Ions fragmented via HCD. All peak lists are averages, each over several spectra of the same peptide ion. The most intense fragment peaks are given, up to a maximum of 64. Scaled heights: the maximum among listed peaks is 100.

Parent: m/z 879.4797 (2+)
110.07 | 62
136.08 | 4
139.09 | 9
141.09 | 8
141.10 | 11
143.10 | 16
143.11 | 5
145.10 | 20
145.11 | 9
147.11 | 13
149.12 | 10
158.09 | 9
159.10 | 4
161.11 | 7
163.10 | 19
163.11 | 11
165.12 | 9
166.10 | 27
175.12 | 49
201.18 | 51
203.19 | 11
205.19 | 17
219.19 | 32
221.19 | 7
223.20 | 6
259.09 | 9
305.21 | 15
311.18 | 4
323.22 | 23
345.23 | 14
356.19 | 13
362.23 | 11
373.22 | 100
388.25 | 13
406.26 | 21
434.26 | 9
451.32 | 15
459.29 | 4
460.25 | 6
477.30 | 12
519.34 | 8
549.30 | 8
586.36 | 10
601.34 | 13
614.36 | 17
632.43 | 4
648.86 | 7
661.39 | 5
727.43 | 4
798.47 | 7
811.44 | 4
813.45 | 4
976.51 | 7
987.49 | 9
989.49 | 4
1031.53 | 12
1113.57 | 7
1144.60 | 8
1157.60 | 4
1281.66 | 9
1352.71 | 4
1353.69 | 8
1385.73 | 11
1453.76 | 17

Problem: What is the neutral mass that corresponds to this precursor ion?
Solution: In daltons, 1756.945, from (m/z − 1.00728) × 2.

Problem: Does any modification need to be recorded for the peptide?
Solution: Yes: an iTRAQ 8-plex tag on the N-terminus.

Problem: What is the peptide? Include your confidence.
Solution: [iTRAQ8plex]-TAHIALMDIDPTR
Match confidence: 99%
Not ruled out: -

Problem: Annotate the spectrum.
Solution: {"y3": 373.22, "H immonium": 110.07, "y1": 175.12, "b1": 406.26, "b3": 614.36, "cleaved tag": 305.21, "y5": 601.34, "y3-NH3": 356.19, "b2": 477.30, "y9": 1031.53, "b10": 1385.73, "a3": 586.36, "y11": 1281.66, "y1-NH3": 158.09, "y10": 1144.60, "b5": 798.47, "y12": 1352.71, "b4": 727.43, "b2-H2O": 459.29, "b8": 1157.60}

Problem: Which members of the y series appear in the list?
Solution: y1, y3, y5, y9, y10, y11 and y12.

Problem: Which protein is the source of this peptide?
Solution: Alpha-galactosidase (melA, P06720), residues 33 to 45.